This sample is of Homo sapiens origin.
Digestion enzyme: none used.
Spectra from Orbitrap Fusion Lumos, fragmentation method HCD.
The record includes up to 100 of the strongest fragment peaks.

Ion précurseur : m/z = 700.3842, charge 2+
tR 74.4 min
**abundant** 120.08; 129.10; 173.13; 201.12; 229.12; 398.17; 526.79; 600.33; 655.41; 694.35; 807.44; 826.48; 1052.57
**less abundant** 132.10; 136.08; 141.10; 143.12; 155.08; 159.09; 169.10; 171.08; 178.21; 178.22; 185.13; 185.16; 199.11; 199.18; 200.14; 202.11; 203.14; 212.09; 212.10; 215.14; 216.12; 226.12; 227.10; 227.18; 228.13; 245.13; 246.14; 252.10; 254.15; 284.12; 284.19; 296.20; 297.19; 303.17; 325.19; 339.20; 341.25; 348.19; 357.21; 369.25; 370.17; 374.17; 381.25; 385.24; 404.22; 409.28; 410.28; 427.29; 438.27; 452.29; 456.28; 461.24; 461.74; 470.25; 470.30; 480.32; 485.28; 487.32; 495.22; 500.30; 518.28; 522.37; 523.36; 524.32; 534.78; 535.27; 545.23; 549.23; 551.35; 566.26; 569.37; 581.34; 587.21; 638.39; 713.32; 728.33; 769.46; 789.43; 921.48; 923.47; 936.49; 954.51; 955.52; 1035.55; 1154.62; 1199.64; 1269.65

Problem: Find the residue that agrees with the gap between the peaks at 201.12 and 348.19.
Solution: The separation is 147.07, consistent with phenylalanine (F) at residue mass 147.07.

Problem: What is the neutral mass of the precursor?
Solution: Mass (neutral) 1398.754 Da, computed as (m/z − 1.00728) × 2.

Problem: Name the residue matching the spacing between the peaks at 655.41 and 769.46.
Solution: They sit 114.05 apart, and that matches asparagine (N) (residue mass 114.04).

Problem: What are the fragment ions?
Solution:
120.08: imm(F)
132.10: y1
141.10: internal PA-CO
169.10: internal PA
173.13: a2
199.11: internal PE-CO
200.14: internal AK
201.12: b2
212.10: internal NP
227.10: internal PE
228.13: y2-H2O
229.12: y2-NH3
245.13: internal FP
246.14: y2
284.12: internal PEG
297.19: internal PAK
348.19: b3
374.17: internal FPE
398.17: internal PEGN
410.28: internal PAKI
470.30: y4-NH3
487.32: y4
495.22: internal PEGNP
524.32: internal PAKIN
526.79: y10 2+
566.26: internal PEGNPA
600.33: y11 2+
638.39: y6-NH3
655.41: y6
728.33: b7-NH3
769.46: y7
826.48: y8
955.52: y9
1035.55: y10-NH3
1052.57: y10
1154.62: b11
1199.64: y11

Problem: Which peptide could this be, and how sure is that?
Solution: SLFPEGNPAKINL - 0.99

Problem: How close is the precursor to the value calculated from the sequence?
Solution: That is an error of +2.2 ppm, since the calculated m/z is 700.3826.

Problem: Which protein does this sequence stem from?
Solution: Unconventional myosin-Ib (MYO1B, O43795), residues 552 to 564.